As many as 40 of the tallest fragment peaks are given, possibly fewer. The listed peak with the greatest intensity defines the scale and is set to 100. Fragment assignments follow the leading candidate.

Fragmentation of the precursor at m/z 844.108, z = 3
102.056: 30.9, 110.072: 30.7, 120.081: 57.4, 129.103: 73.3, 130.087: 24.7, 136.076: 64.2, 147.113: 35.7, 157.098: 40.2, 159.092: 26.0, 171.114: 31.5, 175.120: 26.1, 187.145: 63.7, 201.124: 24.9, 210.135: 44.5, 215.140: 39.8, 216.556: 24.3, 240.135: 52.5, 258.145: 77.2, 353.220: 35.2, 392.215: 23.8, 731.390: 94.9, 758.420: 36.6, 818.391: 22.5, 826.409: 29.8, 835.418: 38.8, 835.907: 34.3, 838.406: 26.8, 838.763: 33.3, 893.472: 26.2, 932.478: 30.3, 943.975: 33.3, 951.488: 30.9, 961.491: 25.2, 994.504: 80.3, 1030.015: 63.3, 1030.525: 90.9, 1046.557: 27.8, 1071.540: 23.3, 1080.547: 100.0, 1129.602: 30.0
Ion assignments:
- 102.06: immonium E
- 110.07: immonium H
- 120.08: immonium F
- 129.10: a2
- 130.09: y1-NH3
- 147.11: y1
- 157.10: b2
- 187.15: internal-TL-CO
- 201.12: internal-VT
- 215.14: internal-TL
- 240.14: b3-H2O
- 258.15: b3
- 353.22: b4-H2O
- 392.22: y4
- 731.39: y7
- 893.47: y16^2
- 994.50: y18^2
- 1030.02: y19^2
- 1030.53: y19^2 isotope
- 1071.54: y20-H2O^2
- 1080.55: y20^2
Peptide candidates:
  GVTLTASDTDISIQHFIPLESASK: 0.90
Modifications: none | Matched intensity: 64% | Bonds covered: 9 of 23 | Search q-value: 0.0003 | Precursor neutral mass: 2529.302 Da

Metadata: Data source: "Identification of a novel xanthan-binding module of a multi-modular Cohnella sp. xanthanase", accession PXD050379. Taxonomy: Cohnella sp. Conditions of this sample: strain: 56 VKM B-36720; genome: JAZDQE000000000; material: culture supernatant (secretome); extract: in-gel tryptic digest. Peptides were generated by digestion with trypsin. Which instrument and fragmentation? Q Exactive HF and HCD.